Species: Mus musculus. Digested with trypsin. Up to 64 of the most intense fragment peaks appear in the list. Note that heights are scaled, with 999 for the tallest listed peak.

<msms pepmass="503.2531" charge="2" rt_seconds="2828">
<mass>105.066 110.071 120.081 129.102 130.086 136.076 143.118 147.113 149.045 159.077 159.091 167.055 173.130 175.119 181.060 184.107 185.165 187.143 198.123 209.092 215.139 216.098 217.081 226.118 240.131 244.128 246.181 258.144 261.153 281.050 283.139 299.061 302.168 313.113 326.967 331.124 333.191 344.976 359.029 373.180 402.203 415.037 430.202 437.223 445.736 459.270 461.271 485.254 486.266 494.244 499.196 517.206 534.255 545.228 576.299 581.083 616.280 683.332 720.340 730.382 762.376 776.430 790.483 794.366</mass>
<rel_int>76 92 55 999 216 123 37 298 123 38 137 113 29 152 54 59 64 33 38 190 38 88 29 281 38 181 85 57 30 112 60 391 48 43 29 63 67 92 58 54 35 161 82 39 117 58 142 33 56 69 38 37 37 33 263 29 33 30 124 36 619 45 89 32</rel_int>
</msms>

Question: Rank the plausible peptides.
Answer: DKWDGSAVK - 99%

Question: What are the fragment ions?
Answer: 129.102 = y1-18, 130.086 = y1-17, 147.113 = y1, 159.091 = immonium W, 216.098 = internal GSA, 226.118 = b2-18, 244.128 = b2, 246.181 = y2, 258.144 = internal SAV, 331.124 = internal DGSA, 373.180 = y7-17^2, 430.202 = b3, 437.223 = y8-17^2, 445.736 = y8^2, 461.271 = y5, 494.244 = p-18^2, 545.228 = b4, 576.299 = y6, 762.376 = y7

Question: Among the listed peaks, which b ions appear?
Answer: b2, b3 and b4.

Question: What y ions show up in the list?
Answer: y1, y2, y5, y6, y7 and y8.

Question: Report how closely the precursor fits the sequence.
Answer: Taking 503.2536 as the calculated m/z, the error equals -1.1 ppm.

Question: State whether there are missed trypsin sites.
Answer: 1, located after K2.